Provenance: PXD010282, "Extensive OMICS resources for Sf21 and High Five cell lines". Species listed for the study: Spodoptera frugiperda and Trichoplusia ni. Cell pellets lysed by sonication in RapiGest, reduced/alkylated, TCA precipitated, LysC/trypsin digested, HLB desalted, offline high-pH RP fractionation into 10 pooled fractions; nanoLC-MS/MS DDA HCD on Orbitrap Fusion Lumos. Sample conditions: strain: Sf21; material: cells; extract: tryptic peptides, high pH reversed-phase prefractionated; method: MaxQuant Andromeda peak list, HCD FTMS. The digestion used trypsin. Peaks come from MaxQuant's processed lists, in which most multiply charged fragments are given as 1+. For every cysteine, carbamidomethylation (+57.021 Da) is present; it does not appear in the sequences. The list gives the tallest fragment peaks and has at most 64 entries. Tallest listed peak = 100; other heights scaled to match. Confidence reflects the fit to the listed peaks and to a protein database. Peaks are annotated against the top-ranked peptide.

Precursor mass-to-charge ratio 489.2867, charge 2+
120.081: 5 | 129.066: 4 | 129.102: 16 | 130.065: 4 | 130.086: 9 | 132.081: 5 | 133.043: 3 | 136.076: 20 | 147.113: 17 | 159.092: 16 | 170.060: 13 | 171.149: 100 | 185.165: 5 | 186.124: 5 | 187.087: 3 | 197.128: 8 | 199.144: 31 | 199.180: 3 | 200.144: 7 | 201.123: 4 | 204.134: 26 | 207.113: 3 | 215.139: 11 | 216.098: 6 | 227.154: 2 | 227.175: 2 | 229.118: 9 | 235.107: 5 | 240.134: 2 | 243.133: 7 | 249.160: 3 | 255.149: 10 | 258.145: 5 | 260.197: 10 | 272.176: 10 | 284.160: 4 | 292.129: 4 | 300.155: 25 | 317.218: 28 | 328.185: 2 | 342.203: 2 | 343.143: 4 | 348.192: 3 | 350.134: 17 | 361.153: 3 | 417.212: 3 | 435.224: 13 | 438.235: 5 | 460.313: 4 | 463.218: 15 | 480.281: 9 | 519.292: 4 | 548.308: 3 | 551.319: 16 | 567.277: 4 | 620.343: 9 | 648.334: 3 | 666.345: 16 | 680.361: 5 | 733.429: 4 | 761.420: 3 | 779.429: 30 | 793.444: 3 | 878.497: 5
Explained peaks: 147.11 y(1)+; 204.13 y(2)+; 317.22 y(3)+; 480.28 y(4)+; 551.32 y(5)+; 666.35 y(6)+; 779.43 y(7)+; 878.50 y(8)+; 199.14 b(2)+; 129.10 y(1)-H2O+; 130.09 y(1)-NH3+; 186.12 y(2)-H2O+; 648.33 y(6)-H2O+; 761.42 y(7)-H2O+; 171.15 a(2)+; 201.12 internal LD-CO; 207.11 internal AY-CO; 229.12 internal LD; 235.11 internal AY; 300.16 internal LDA; 328.19 internal VLD; 348.19 internal AYL; 350.13 internal DAY; 463.22 internal LDAY; 136.08 Y immonium
Assignment: VVLDAYLGK (prob. 99%)
Calculated monoisotopic mass: 976.5593 Da
Precursor error: -0.5 ppm
Explained intensity: 66%
Bond coverage: 8 of 8
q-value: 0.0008
Residues the ladder does not order: none